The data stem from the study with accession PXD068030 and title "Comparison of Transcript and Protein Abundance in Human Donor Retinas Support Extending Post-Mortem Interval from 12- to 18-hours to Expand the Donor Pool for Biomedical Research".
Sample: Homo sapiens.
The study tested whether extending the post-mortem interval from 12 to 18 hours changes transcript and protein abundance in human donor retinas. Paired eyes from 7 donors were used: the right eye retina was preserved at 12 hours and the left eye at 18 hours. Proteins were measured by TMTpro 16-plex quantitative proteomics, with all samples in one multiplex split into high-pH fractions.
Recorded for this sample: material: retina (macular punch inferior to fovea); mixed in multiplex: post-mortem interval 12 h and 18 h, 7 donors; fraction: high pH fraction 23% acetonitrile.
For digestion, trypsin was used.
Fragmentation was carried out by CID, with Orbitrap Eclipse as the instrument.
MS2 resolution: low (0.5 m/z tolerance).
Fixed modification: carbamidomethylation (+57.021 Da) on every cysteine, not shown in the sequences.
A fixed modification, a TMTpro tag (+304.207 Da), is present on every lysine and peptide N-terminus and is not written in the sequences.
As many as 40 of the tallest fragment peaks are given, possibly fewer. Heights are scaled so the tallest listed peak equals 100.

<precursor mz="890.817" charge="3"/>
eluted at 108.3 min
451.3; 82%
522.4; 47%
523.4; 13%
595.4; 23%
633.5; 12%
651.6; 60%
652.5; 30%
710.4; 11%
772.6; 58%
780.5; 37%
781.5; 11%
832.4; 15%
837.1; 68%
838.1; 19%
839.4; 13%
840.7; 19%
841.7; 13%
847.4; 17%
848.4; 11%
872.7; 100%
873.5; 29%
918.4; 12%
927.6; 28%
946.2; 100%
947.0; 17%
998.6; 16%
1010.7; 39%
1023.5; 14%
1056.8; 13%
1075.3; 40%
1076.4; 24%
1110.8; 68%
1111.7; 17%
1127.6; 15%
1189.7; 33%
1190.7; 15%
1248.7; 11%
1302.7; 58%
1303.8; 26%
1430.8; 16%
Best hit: DLEDADLLIQLEAFEEAK (99%)
Modifications: only the fixed ones
Explained intensity: 77%
Cleavages seen: 10 of 17
Protein: Inverted formin-2 (INF2, Q27J81)
Protein positions: 235-252
Species: Homo sapiens
Neutral mass: 2669.429 Da
Annotated peaks:
mz,ion
451.3,y1+
522.4,y2+
780.5,y4+
927.6,y5+
998.6,y6+
1127.6,y7+
1189.7,b8+
595.4,b8++
1302.7,b9+
1430.8,b10+
772.6,b11++
837.1,b12++
872.7,b13++
946.2,b14++
1010.7,b15++
1075.3,b16++
1110.8,b17++
633.5,y3-H2O+
651.6,y3+ or b9++
523.4,y2+ 13C
781.5,y4+ 13C
1190.7,b8+ 13C
1303.8,b9+ 13C